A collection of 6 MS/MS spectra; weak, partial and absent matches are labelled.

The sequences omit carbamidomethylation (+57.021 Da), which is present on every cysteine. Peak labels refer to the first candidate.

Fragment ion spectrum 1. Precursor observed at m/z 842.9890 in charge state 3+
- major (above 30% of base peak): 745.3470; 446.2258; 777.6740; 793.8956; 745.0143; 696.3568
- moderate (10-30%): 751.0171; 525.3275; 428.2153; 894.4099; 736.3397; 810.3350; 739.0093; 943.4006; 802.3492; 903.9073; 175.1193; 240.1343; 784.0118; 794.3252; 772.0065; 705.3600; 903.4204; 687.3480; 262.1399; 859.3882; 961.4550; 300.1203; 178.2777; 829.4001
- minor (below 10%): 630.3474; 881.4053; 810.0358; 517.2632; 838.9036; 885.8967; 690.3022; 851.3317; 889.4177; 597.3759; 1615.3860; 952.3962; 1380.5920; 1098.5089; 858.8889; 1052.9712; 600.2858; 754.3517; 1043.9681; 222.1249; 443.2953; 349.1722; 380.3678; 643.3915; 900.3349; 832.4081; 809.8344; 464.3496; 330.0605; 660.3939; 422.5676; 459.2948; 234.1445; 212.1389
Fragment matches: 262.1399 is y2+ | 349.1722 is y3+ | 446.2258 is y4+ | 517.2632 is y5+ | 630.3474 is y6+ | 832.4081 is y8+ | 961.4550 is y9+ | 1098.5089 is y10+ | 794.3252 is b6+ | 952.3962 is b8+ | 428.2153 is y4-H2O+ | 696.3568 is b6-H3PO4+ | 900.3349 is b15-H3PO4++ | 810.3350 is precursor-H3PO4+++ | 300.1203 is PSD internal
Assignment: RQRGS[Phospho]ETGS[Phospho]ET[Phospho]HESDLAPSDK
Estimated probability: 50%
Other possibilities: RQRGS[Phospho]ET[Phospho]GS[Phospho]ETHESDLAPSDK 30%; RQRGS[Phospho]ET[Phospho]GSET[Phospho]HESDLAPSDK 10%; RQRGSET[Phospho]GS[Phospho]ET[Phospho]HESDLAPSDK 5%

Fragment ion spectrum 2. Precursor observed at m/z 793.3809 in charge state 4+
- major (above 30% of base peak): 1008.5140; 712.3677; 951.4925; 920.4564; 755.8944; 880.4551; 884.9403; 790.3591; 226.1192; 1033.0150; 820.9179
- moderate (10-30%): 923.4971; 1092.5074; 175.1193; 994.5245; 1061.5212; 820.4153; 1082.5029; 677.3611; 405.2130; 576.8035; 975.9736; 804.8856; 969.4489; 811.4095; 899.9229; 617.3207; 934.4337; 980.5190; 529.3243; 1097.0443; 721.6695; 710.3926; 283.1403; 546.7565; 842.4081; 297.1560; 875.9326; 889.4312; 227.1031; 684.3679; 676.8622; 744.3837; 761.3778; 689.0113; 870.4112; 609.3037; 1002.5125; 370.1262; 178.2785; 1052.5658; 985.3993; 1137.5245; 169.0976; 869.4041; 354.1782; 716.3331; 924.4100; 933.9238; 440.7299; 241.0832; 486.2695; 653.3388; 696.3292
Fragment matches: 175.1193 is y1+ | 529.3243 is y4+ | 696.3292 is y5+ | 924.4100 is y7+ | 1092.5074 is y9+ | 546.7565 is y9++ | 761.3778 is y14++ | 804.8856 is y15++ | 869.4041 is y16++ | 933.9238 is y17++ | 969.4489 is y18++ | 721.6695 is y20+++ | 486.2695 is b4+ | 712.3677 is b6+ | 405.2130 is b7++ | 880.4551 is b8+ | 440.7299 is b8++ | 951.4925 is b9+ | 1008.5140 is b10+ | 617.3207 is b12++ | 994.5245 is y9-H3PO4+ | 576.8035 is y11-H3PO4++ | 676.8622 is y13-H3PO4++ | 755.8944 is y15-H3PO4++ | 884.9403 is y17-H3PO4++ | 920.4564 is y18-H3PO4++ | 1033.0150 is y20-H3PO4++ | 1061.5212 is y21-H3PO4++ | 1097.0443 is y22-H3PO4++ | 1137.5245 is y22-NH3++ | 684.3679 is a6+ | 923.4971 is a9+ | 980.5190 is a10+ | 169.0976 is PA internal | 226.1192 is PQ internal | 227.1031 is EP internal | 283.1403 is GPQ internal | 297.1560 is PQA internal | 354.1782 is AGPQ internal | 677.3611 is y13-H3PO4++ isotope | 934.4337 is y17++ isotope
Assignment: ISREPEPAAGPQAEESATVSAPAPMS[Phospho]PTRR
Estimated probability: 95%

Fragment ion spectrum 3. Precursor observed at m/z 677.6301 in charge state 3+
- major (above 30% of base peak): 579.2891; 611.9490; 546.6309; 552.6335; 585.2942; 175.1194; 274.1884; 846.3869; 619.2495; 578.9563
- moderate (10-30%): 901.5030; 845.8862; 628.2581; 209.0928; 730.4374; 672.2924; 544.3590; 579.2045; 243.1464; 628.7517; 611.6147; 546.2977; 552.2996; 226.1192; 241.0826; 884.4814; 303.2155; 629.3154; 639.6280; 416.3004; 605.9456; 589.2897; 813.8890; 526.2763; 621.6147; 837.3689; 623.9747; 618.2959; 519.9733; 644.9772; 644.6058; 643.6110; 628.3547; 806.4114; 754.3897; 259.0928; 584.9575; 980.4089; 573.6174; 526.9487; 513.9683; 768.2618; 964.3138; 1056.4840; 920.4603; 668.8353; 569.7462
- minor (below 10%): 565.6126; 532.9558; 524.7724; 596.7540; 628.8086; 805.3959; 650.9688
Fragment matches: 175.1194 is y1+ | 303.2155 is y2+ | 416.3004 is y3+ | 544.3590 is y4+ | 730.4374 is y5+ | 901.5030 is y7+ | 524.7724 is y8++ | 639.6280 is y15+++ | 243.1464 is b2+ | 768.2618 is b6+ | 884.4814 is y7-NH3+ | 845.8862 is y14-H3PO4++ | 226.1192 is b2-NH3+ | 644.9772 is precursor-H3PO4+++ | 846.3869 is y14-H3PO4++ isotope
Assignment: NKS[Phospho]NEDQSM[Oxidation]GNWQIKR
Estimated probability: 75%
Other possibilities: NKSNEDQS[Phospho]M[Oxidation]GNWQIKR 25%

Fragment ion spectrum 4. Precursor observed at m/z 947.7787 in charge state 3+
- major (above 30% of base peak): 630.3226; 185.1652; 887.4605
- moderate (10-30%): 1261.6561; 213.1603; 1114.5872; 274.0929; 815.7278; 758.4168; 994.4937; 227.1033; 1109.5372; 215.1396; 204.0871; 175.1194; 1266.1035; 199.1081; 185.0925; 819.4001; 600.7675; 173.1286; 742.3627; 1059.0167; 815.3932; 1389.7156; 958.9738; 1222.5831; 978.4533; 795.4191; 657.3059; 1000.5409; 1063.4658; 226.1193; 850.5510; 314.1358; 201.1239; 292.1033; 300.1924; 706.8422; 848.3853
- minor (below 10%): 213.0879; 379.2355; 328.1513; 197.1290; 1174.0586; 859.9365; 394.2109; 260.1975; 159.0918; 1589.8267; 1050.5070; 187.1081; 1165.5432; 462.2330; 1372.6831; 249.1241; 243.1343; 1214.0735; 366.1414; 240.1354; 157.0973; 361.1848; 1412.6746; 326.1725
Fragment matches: 175.1194 is y1+ | 361.1848 is y3+ | 462.2330 is y4+ | 630.3226 is y6+ | 758.4168 is y7+ | 887.4605 is y8+ | 1000.5409 is y9+ | 1114.5872 is y10+ | 1261.6561 is y11+ | 1389.7156 is y12+ | 1589.8267 is y14+ | 795.4191 is y14++ | 859.9365 is y15++ | 213.1603 is b2+ | 300.1924 is b3+ | 1372.6831 is y12-NH3+ | 958.9738 is y17-H3PO4++ | 994.4937 is y18-H3PO4++ | 1059.0167 is y19-H3PO4++ | 1109.5372 is y20-H3PO4++ | 1174.0586 is y21-H3PO4++ | 1222.5831 is y22-H3PO4++ | 1266.1035 is y23-H3PO4++ | 379.2355 is b4-H2O+ | 185.1652 is a2+ | 157.0973 is SP-CO internal | 173.1286 is SL-CO internal | 185.0925 is SP internal | 187.1081 is VS internal | 199.1081 is PE-CO internal | 201.1239 is SL internal | 215.1396 is LE-CO internal | 227.1033 is PE internal | 243.1343 is LE internal | 314.1358 is SPE internal | 328.1513 is PET internal
Assignment: LVSPETEAS[Phospho]EESLQFNLEKPATGER
Estimated probability: 99%

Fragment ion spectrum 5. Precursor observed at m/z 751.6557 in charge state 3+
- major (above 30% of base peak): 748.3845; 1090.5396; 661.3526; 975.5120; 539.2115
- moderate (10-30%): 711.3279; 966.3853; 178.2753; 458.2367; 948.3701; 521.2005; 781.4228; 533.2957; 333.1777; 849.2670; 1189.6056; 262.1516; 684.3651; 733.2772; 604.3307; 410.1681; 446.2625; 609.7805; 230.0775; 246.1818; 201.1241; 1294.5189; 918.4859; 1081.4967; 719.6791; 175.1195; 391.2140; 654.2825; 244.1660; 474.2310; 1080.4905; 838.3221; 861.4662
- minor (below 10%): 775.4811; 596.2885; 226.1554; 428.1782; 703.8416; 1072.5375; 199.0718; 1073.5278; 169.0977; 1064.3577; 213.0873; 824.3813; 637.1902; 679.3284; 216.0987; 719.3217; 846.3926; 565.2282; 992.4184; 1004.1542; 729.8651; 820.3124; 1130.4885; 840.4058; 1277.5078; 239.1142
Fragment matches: 333.1777 is y3+ | 446.2625 is y4+ | 533.2957 is y5+ | 604.3307 is y6+ | 661.3526 is y7+ | 748.3845 is y8+ | 861.4662 is y9+ | 918.4859 is y10+ | 975.5120 is y11+ | 1090.5396 is y12+ | 1189.6056 is y13+ | 637.1902 is b6+ | 849.2670 is b8+ | 1064.3577 is b10+ | 1072.5375 is y12-H2O+ | 410.1681 is b5-H3PO4+ | 539.2115 is b6-H3PO4+ | 838.3221 is b9-H3PO4+ | 966.3853 is b10-H3PO4+ | 1294.5189 is b14-H3PO4+ | 201.1241 is LS internal | 213.0873 is PD internal | 216.0987 is SQ internal | 230.0775 is DGG internal | 428.1782 is PDSQ internal | 1073.5278 is y12-H2O+ isotope
Assignment: EGPGS[Phospho]EPDSQVDGGLSGASLGEK
Estimated probability: 75%
Other possibilities: EGPGSEPDS[Phospho]QVDGGLSGASLGEK 20%

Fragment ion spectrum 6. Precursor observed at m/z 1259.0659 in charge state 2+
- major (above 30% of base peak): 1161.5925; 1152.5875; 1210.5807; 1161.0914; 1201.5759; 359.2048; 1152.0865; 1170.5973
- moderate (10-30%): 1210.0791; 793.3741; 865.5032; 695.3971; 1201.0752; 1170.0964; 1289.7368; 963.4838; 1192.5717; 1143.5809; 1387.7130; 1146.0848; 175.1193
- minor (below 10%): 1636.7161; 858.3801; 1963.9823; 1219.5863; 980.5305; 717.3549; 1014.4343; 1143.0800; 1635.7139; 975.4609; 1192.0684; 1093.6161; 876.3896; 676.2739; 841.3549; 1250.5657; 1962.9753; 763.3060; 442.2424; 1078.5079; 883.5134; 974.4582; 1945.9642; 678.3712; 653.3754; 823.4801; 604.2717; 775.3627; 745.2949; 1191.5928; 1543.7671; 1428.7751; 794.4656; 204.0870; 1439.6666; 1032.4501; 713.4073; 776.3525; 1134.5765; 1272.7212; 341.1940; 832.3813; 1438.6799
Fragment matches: 175.1193 is y1+ | 359.2048 is y3+ | 793.3741 is y6+ | 963.4838 is y8+ | 1078.5079 is y9+ | 1191.5928 is y10+ | 1387.7130 is y12+ | 676.2739 is b7+ | 763.3060 is b8+ | 876.3896 is b9+ | 341.1940 is y3-H2O+ | 442.2424 is y4-H3PO4+ | 695.3971 is y6-H3PO4+ | 775.3627 is y6-H2O+ | 776.3525 is y6-NH3+ | 794.4656 is y7-H3PO4+ | 865.5032 is y8-H3PO4+ | 980.5305 is y9-H3PO4+ | 1093.6161 is y10-H3PO4+ | 1289.7368 is y12-H3PO4+ | 1543.7671 is y14-H3PO4+ | 745.2949 is b8-H2O+ | 858.3801 is b9-H2O+ | 1032.4501 is b11-H3PO4+ | 1210.0791 is precursor-H3PO4++ | 1250.5657 is precursor-NH3++ | 1210.5807 is precursor-H3PO4++ isotope
Assignment: AGMSSNQSISS[Phospho]PVLDAVPRT[Phospho]PSR
Estimated probability: 85%
Other possibilities: AGMSSNQSIS[Phospho]SPVLDAVPRT[Phospho]PSR 10%

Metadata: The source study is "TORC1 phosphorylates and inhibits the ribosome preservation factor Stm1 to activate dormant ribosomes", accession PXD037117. Organisms in this study: Saccharomyces cerevisiae and Homo sapiens. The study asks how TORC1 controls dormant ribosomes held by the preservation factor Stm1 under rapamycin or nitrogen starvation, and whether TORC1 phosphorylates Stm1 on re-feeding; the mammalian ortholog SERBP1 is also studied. MS/MS acquired on Orbitrap Fusion Lumos.